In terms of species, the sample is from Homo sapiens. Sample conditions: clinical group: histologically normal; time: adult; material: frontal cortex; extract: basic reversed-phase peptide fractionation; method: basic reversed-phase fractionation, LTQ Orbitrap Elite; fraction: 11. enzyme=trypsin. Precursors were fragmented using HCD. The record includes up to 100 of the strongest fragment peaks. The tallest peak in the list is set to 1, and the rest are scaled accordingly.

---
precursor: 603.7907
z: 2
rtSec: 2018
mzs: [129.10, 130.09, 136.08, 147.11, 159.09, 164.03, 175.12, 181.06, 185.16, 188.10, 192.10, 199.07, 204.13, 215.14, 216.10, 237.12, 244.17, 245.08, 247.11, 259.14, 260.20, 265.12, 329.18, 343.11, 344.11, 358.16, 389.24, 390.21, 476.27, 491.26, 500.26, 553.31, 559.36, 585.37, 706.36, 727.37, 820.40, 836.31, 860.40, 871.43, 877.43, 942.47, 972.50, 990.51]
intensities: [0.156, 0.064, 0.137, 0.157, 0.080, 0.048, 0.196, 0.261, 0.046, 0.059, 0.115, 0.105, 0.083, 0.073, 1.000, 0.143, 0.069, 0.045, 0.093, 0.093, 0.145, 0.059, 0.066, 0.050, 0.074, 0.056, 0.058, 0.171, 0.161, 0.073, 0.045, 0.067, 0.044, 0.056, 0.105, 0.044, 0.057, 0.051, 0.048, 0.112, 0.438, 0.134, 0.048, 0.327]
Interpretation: SQIGNTESELK picked at isotope +1
Conf.: 0.90
Modifications: none
Formula: C49H84N14O21
Intensity explained: 54%
Bonds covered: 8 of 10
Protein match: Ganglioside-induced differentiation-associated protein 1 (GDAP1, Q8TB36)
Protein's organism: Homo sapiens
Order not shown by the fragments: S1-Q2, T6-E7
Assigned peaks: y1 (147.11) | y2 (260.20) | y3 (389.24) | y4 (476.27) | y6 (706.36) | y7 (820.40) | y8 (877.43) | y9 (990.51) | b2 (216.10) | b3 (329.18) | y1-H2O (129.10) | y1-NH3 (130.09) | y8-NH3 (860.40) | y9-H2O (972.50) | b2-NH3 (199.07) | a2 (188.10)
Probably mixed in: YTAGSSSPTHAK, 2+, precursor 603.79. Ions: b2 (265.12) | y5 (553.31) | y7 (727.37) | y9 (871.43) | y10 (942.47)